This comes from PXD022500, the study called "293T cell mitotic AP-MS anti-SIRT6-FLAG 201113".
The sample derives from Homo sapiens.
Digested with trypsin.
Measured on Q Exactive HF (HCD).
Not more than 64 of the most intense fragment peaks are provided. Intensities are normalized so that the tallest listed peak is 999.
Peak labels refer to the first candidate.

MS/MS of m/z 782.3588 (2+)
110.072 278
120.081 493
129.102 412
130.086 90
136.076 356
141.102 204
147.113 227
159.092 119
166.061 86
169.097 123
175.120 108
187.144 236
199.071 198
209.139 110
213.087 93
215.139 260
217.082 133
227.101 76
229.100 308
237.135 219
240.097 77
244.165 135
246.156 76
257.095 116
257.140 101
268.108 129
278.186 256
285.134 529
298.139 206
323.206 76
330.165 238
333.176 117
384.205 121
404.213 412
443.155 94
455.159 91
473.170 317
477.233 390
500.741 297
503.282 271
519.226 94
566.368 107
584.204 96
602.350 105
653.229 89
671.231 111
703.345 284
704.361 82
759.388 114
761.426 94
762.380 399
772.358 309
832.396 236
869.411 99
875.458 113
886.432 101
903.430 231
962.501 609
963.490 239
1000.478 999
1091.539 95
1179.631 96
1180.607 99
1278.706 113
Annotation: 129.102 (y(1)-H2O), 130.086 (y(1)-NH3), 147.113 (y(1)), 229.100 (a(2)), 257.095 (b(2)), 330.165 (int. IDT), 333.176 (y(3)), 404.213 (y(4)), 455.159 (b(4)-H2O), 473.170 (b(4)), 503.282 (y(5)), 584.204 (b(5)-H2O), 602.350 (y(6)), 671.231 (b(6)-H2O), 762.380 (y(7)), 875.458 (y(8)), 962.501 (y(9)), 1091.539 (y(10))
Likeliest peptide: C(pyrocam)IDTESLC(cam)VVAGEK
Confidence: 75%
Competing matches: none
Measured neutral mass: 1562.703 Da